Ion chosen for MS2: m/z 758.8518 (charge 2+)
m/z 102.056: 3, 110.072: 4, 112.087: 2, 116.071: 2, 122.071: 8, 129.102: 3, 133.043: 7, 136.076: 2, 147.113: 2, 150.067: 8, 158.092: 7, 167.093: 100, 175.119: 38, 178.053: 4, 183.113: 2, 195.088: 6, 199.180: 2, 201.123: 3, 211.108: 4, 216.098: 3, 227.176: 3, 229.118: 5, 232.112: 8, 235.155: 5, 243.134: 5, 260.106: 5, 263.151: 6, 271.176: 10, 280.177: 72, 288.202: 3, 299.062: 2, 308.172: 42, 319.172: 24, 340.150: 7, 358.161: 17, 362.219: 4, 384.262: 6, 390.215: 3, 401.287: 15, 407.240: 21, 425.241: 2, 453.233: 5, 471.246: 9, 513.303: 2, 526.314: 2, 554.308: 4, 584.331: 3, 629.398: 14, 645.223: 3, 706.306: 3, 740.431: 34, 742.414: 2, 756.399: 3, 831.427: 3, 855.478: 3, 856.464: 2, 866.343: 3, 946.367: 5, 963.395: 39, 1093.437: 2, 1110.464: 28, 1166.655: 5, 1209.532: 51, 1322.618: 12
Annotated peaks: 167.093: a1+ | 280.177: a2+ | 1209.532: y11+ | 308.172: b2+ | 963.395: y9+ | 175.119: y1+ | 1110.464: y10+ | 319.172: y3+ | 407.240: b3+ | 1322.618: y12+ | 133.043: imm C(cam) | 158.092: y1-NH3+ | 195.088: b1+ | 946.367: y9-NH3+ | 110.072: imm H | 554.308: b4+ | 706.306: y7+ | 216.098: int QS | 866.343: y8+ | 112.087: imm R-NH3 | 526.314: a4+ | 1093.437: y10-NH3+
Assignment: [+57.0215]-HIVFPC[+57.0215]GQSDSGR (likely, 70%); else H[+57.0215]IVFPC[+57.0215]GQSDSGR (unlikely, 20%)

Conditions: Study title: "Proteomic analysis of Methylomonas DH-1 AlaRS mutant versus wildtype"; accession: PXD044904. The sample derives from Methylomonas sp. The sample: strain: DH-1; material: cells; medium: nitrate mineral salts medium with 20% methane. Peptides were generated by digestion with trypsin. Data were collected with HCD fragmentation on Q Exactive Plus.